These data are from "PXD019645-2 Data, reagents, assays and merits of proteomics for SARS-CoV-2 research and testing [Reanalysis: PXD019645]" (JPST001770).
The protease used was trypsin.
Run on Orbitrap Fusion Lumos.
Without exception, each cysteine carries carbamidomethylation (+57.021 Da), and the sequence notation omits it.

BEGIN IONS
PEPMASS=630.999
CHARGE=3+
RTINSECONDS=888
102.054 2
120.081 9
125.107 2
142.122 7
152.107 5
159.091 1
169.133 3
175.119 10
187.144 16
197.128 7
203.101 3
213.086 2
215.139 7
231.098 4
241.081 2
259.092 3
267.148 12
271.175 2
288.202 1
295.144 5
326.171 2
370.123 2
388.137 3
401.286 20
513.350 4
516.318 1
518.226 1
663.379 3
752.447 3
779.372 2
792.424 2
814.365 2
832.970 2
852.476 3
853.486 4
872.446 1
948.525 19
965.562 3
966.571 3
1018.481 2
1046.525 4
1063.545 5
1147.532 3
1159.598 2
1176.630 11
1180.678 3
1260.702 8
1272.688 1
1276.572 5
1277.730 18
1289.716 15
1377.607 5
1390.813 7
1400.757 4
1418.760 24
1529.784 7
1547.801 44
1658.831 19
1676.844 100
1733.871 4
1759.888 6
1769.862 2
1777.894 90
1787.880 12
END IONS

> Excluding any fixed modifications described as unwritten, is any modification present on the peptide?
No, none.

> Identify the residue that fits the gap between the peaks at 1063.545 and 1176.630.
A gap of 113.085 fits leucine or isoleucine (L/I), residue mass 113.084.

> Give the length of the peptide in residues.
Length: 15 residues.

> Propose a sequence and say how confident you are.
LTEEELLDREFDLLR [99%]

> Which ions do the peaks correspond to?
175.12,y1
288.20,y2
401.29,y3
516.32,y4
663.38,y5
792.42,y6
948.53,y7
1063.55,y8
1176.63,y9
1289.72,y10
1418.76,y11
1547.80,y12
1676.84,y13
1777.89,y14
215.14,b2
271.18,y2-NH3
1046.53,y8-NH3
1159.60,y9-NH3
1272.69,y10-NH3
1400.76,y11-H2O
1529.78,y12-H2O
1658.83,y13-H2O
1759.89,y14-H2O
197.13,b2-H2O
326.17,b3-H2O
187.14,a2
203.10,internal TE-CO
213.09,internal TE-H2O
231.10,internal TE
241.08,internal EE-H2O
259.09,internal EE
102.05,imm. E
120.08,imm. F

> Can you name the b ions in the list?
b2.

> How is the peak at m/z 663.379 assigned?
m/z 663.379 is y5: the last 5 residues (FDLLR), charge 1+.

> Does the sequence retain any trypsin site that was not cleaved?
1 altogether: after R9.

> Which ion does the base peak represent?
Peak at m/z 1676.844, assigned y13: the last 13 residues (EEELLDREFDLLR), charge 1+.